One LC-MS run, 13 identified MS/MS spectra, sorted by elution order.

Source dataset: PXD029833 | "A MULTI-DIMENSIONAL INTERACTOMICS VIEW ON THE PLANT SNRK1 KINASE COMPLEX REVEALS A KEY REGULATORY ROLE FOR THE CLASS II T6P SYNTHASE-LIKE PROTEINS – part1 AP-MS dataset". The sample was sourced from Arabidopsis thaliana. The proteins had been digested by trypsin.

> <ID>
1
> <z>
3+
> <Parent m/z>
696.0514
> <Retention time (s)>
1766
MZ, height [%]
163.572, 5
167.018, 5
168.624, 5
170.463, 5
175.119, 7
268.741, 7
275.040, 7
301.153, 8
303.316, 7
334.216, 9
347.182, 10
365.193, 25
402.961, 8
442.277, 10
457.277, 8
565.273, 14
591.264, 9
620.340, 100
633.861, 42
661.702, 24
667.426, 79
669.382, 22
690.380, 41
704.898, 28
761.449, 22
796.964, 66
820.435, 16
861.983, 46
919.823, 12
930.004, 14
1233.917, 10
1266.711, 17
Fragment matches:
- y18+++, 620.340
- y6, 667.426
- y16++, 796.964
- y12++, 633.861
- p-NH3+++, 690.380
- y14++, 704.898
- b3, 365.193
- y13++, 669.382
- y15++, 761.449
- y12, 1266.711
- b8, 820.435
- y18++, 930.004
- b5, 565.273
- y4, 442.277
- b3-H2O, 347.182
- y6++, 334.216
- y1, 175.119
Matches:
1. NLHEALAAPAESSKPKPGIR - very high
Calculated monoisotopic mass: 2085.1331 Da
Taxon: Arabidopsis thaliana
Order taken from the database: N1-L2, P9-K14, P15-K16, P17-I19

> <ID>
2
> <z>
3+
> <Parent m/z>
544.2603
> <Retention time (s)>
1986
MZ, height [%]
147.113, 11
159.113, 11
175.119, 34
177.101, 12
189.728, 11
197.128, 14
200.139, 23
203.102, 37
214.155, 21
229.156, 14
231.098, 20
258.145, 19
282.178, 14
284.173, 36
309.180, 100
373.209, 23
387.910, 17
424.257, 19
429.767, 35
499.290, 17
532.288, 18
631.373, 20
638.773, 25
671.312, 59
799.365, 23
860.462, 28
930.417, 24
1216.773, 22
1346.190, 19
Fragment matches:
- y6, 671.312
- y2, 284.173
- y11++, 638.773
- y8, 930.417
- y7, 799.365
- a2, 214.155
- b4-H2O, 424.257
- y1, 147.113
Matches:
1. QLLSVC[Carbamidomethyl]MQGQSDHK - high
Calculated monoisotopic mass: 1629.7603 Da
Order taken from the database: Q1-L3, S4-C6, G9-D12

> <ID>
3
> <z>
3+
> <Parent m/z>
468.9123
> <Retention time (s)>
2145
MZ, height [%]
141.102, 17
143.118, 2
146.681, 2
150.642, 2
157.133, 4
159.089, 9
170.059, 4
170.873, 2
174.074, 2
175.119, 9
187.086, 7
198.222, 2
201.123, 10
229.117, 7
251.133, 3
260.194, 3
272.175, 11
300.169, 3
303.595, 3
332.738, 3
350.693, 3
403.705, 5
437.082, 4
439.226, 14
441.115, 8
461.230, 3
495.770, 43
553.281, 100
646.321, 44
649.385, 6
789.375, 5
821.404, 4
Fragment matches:
- y10++, 553.281
- y11++, 646.321
- y9++, 495.770
- y8++, 439.226
- a2, 272.175
- internal-DL-CO, 201.123
- y1, 175.119
- imm W, 159.089
- internal-DL, 229.117
- y7-NH3, 789.375
- y7++, 403.705
- b2, 300.169
Matches:
1. LWDLATGESTRR - very high
Calculated monoisotopic mass: 1403.7157 Da
Taxon: Arabidopsis thaliana
Order taken from the database: T6-R11

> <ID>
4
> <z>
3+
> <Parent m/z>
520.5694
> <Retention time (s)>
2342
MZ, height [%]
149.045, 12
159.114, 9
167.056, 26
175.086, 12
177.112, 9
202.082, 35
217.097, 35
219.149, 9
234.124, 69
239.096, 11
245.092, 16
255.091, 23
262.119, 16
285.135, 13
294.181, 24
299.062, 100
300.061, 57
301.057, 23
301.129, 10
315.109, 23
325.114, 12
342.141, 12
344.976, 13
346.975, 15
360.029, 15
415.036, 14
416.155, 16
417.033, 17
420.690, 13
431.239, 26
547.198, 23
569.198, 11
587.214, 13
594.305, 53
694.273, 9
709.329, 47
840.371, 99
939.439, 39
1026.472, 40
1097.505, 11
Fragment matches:
- y6, 840.371
- a2, 234.124
- y4, 594.305
- y5, 709.329
- y8, 1026.472
- y7, 939.439
- internal-SN, 202.082
- y3, 431.239
- y2, 294.181
- internal-MDYH, 547.198
- b2, 262.119
- b2-NH3, 245.092
- internal-DYH, 416.155
- internal-HF, 285.135
- y6++, 420.690
- y9, 1097.505
- internal-YH, 301.129
Matches:
1. NFSNASVMDYHFK - very high
Calculated monoisotopic mass: 1558.6875 Da
Order taken from the database: N1-F2, S3-N4, F12-K13

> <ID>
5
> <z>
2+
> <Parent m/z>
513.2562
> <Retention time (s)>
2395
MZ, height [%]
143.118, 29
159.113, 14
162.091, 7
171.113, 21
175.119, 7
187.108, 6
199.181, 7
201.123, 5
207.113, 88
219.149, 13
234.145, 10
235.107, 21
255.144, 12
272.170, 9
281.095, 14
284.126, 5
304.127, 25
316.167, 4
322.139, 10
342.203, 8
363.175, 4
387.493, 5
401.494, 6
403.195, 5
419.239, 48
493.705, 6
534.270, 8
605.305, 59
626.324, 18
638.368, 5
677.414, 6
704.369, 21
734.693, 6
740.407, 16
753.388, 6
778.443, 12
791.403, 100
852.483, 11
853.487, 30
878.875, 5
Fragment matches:
- y7, 791.403
- a2, 207.113
- y5, 605.305
- y3, 419.239
- internal-VA-CO, 143.118
- b3-H2O, 304.127
- b2, 235.107
- y6, 704.369
- internal-VA, 171.113
- internal-SV-CO, 159.113
- y2-NH3, 255.144
- b3, 322.139
- y2, 272.170
- y4, 534.270
- y1, 175.119
- internal-SV, 187.108
- b4-H2O, 403.195
Matches:
1. SFSVADFPR - very high
Calculated monoisotopic mass: 1024.4978 Da
Taxon: Arabidopsis thaliana
Order taken from the database: S1-F2

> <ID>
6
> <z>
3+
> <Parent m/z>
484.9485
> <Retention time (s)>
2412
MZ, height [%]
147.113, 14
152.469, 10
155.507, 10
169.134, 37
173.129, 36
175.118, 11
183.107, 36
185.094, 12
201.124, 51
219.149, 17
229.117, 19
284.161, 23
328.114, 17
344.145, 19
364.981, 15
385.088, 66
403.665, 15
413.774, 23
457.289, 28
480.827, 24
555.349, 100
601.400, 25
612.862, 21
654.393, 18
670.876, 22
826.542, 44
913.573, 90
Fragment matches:
- y10++, 555.349
- y8, 913.573
- a2, 201.124
- y7, 826.542
- y8++, 457.289
- y7++, 413.774
- internal-PVS, 284.161
- y11++, 612.862
- b2, 229.117
- b3, 344.145
- internal-DDP, 328.114
- y1, 147.113
- internal-SP, 185.094
Matches:
1. LDDPVSPVKEILK - high
Calculated monoisotopic mass: 1451.8235 Da
Order taken from the database: L1-D2, P4-V5, P7-L12

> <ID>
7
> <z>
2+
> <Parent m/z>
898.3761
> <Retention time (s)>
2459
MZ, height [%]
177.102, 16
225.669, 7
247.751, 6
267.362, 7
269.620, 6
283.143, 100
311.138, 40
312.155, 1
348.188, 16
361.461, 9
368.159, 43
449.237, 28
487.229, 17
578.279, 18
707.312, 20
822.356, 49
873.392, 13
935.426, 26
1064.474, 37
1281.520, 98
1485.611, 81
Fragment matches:
- a2, 283.143
- y11, 1281.520
- y13, 1485.611
- y7, 822.356
- b3, 368.159
- b2, 311.138
- y9, 1064.474
- y4, 449.237
- y8, 935.426
- y6, 707.312
- y5, 578.279
- y3, 348.188
Matches:
1. YFGFGC[Carbamidomethyl]EIDEETSNK - very high
Calculated monoisotopic mass: 1794.7407 Da
Order taken from the database: Y1-F2, G5-C6, S13-K15

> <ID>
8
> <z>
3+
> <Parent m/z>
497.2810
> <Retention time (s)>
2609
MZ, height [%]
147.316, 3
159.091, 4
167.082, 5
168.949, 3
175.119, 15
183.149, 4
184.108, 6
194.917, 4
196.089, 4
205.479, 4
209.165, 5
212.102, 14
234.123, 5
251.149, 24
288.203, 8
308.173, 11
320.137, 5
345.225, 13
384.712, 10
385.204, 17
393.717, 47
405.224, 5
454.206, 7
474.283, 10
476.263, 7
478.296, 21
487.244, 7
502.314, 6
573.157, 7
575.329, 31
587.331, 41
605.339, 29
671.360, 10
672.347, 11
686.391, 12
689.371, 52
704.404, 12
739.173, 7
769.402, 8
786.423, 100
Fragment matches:
- y6, 786.423
- y5, 689.371
- y6++, 393.717
- b6-H2O, 587.331
- y4, 575.329
- b6, 605.339
- b2, 251.149
- y6-NH3++, 385.204
- y1, 175.119
- internal-PN, 212.102
- b7, 704.404
- b7-H2O, 686.391
- b3, 308.173
- y5-NH3, 672.347
- y3, 474.283
- y5-H2O, 671.360
- y6-H2O++, 384.712
- y2, 288.203
- y6-NH3, 769.402
- internal-PN-CO, 184.108
- b4, 405.224
- imm W, 159.091
Matches:
1. LHGPLSVPNTWLR - very high
Calculated monoisotopic mass: 1488.8201 Da
Taxon: Arabidopsis thaliana
Order taken from the database: L1-H2, L5-S6

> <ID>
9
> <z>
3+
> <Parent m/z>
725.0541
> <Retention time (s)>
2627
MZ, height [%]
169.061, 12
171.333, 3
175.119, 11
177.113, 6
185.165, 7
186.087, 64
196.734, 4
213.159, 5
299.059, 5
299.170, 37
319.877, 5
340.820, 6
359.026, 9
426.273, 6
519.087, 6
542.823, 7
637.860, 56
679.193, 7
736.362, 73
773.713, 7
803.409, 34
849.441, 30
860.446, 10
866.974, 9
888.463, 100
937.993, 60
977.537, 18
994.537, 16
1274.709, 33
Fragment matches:
- y16++, 888.463
- y6, 736.362
- b2, 186.087
- y17++, 937.993
- y11++, 637.860
- b3, 299.170
- y14++, 803.409
- y11, 1274.709
- y7, 849.441
- y8, 977.537
- y18++, 994.537
- b2-NH3, 169.061
- y1, 175.119
- internal-LV-CO, 185.165
- internal-PSIK, 426.273
- internal-LV, 213.159
Matches:
1. GQLVGLSEDPSIKIPVSYDR - high
Calculated monoisotopic mass: 2172.1426 Da
Order taken from the database: G1-Q2, G5-L6, S7-D9, P10-I12, P15-D19

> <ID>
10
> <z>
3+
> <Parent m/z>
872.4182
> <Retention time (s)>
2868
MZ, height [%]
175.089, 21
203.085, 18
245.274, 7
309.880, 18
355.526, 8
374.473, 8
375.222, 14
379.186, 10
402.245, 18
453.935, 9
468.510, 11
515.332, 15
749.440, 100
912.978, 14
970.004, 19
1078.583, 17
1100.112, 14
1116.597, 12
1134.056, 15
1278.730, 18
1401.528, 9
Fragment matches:
- y6, 749.440
- a2, 175.089
- y3, 402.245
- b2, 203.085
- y11, 1278.730
- y9, 1078.583
- y20-NH3++, 1134.056
- y4, 515.332
- y6++, 375.222
Matches:
1. AMESC[Carbamidomethyl]VNTSIEDSLDTLPHIVQR - high
Calculated monoisotopic mass: 2614.2367 Da
Order taken from the database: A1-M2, E3-D12, S13-L14, D15-L17, P18-H19, V21-R23

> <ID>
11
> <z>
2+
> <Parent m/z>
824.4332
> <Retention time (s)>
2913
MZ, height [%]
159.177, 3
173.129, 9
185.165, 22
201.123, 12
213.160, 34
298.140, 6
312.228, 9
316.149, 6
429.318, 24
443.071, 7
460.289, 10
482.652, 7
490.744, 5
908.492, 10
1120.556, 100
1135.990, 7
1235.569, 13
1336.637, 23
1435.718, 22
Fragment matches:
- y10, 1120.556
- b2, 213.160
- y12, 1336.637
- a2, 185.165
- y13, 1435.718
- y11, 1235.569
- internal-VT, 201.123
- y8, 908.492
- y4, 460.289
- internal-VT-CO, 173.129
- b3, 312.228
- internal-VTD-H2O, 298.140
- internal-VTD, 316.149
Matches:
1. IVVTDPDSVFDALTR - high
Calculated monoisotopic mass: 1646.8516 Da
Order taken from the database: I1-V2, P6-D7, S8-D11, A12-R15

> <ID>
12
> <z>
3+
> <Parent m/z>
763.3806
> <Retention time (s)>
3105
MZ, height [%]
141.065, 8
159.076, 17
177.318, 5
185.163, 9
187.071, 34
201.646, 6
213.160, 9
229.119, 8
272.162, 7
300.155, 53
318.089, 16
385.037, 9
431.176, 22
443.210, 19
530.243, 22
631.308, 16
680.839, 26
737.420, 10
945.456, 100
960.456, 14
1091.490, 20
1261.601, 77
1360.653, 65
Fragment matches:
- y17++, 945.456
- y11, 1261.601
- b3, 300.155
- b2, 187.071
- y12++, 680.839
- internal-SDDL, 431.176
- y9, 1091.490
- internal-DDLV, 443.210
- a2, 159.076
- y11++, 631.308
- y8, 960.456
- internal-LV-CO, 185.163
- internal-LV, 213.160
- internal-DL, 229.119
- a3, 272.162
Matches:
1. GELVSDDLVVGIMDEAMNRPK - high
Calculated monoisotopic mass: 2287.1188 Da
Order taken from the database: G1-E2, S5-V9, G11-I12, D14-K21

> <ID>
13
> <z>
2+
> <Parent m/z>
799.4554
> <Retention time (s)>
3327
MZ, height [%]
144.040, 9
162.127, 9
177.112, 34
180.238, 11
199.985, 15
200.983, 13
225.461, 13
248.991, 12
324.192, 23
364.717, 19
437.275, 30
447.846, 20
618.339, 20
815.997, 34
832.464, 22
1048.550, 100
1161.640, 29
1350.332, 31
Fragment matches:
- y9, 1048.550
- b4, 437.275
- y10, 1161.640
- b3, 324.192
- y7, 832.464
- y5, 618.339
Matches:
1. [Gln->pyro-Glu]-QVILLSETIQELTK - high
Calculated monoisotopic mass: 1596.8974 Da
Order taken from the database: Q1-I3, S6-E7, T8-I9, Q10-K14